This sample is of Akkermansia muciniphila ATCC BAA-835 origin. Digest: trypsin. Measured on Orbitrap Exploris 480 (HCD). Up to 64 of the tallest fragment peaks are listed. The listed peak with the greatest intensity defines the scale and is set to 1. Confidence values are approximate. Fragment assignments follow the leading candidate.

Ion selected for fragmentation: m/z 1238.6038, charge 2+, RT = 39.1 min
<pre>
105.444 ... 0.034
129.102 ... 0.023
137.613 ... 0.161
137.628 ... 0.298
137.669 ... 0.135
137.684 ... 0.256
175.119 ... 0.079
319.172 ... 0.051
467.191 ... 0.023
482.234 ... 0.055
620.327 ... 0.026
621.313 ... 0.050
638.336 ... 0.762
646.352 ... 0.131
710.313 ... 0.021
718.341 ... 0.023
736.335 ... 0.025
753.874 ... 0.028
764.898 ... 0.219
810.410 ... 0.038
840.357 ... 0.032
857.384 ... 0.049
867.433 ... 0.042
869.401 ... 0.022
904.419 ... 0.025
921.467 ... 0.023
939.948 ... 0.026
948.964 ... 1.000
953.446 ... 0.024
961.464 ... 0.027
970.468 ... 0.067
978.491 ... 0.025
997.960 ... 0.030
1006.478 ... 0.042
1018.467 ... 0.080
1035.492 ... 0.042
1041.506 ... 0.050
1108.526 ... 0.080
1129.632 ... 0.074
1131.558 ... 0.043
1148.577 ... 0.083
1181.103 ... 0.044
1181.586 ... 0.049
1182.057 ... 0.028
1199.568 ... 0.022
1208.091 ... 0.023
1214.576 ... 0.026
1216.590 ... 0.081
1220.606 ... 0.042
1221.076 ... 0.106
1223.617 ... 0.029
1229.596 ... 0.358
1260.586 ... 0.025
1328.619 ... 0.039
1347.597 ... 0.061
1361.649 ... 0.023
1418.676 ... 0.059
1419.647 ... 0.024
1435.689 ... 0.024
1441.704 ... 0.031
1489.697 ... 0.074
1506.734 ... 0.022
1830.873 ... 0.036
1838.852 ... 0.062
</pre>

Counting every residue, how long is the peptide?
It contains 23 residues.

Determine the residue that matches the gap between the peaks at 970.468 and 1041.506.
Subtraction gives 71.038, which matches the residue mass of alanine (A) (71.037).

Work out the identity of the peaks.
175.119 is y1 +R, 319.172 is y3 +GS, 638.336 is y5 +YR, 921.467 is y8 +PAD, 978.491 is y9 +G, 1035.492 is y10 +G, 1148.577 is y11 +I, 1435.689 is y14 +GTE, 718.341 is y14²⁺, 1506.734 is y15 +A, 753.874 is y15²⁺, 810.410 is y16²⁺ +I, 867.433 is y17²⁺ +N, 948.964 is y18²⁺ +Y, 1006.478 is y19²⁺ +D, 1108.526 is y21²⁺ +GF, 1182.057 is y22²⁺ +F, 857.384 is b7, 970.468 is b8 +I, 1041.506 is b9 +A, 1199.568 is b11 +GT, 1328.619 is b12 +E, 1441.704 is b13 +I, 1838.852 is b18, 620.327 is y5-H2O, 621.313 is y5-NH3, 736.335 is y6-NH3, 904.419 is y8-NH3, 961.464 is y9-NH3, 1018.467 is y10-NH3, 1131.558 is y11-NH3, 1260.586 is y12-NH3, 1361.649 is y13-NH3, 1418.676 is y14-NH3, 1489.697 is y15-NH3, 939.948 is y18-H2O²⁺, 997.960 is y19-NH3²⁺, 840.357 is b7-NH3, 953.446 is b8-NH3, 1229.596 is parent-H2O²⁺, 467.191 is internal-FGFD

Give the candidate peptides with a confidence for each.
LFGFDYNIAGTEIGGPADYRGSR - very high, 99%

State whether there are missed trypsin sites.
1, after R20.

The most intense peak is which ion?
m/z 948.964, ion y18²⁺, the last 18 residues (YNIAGTEIGGPADYRGSR), charge 2+.

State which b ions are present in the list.
b7, b8, b9, b11, b12, b13 and b18.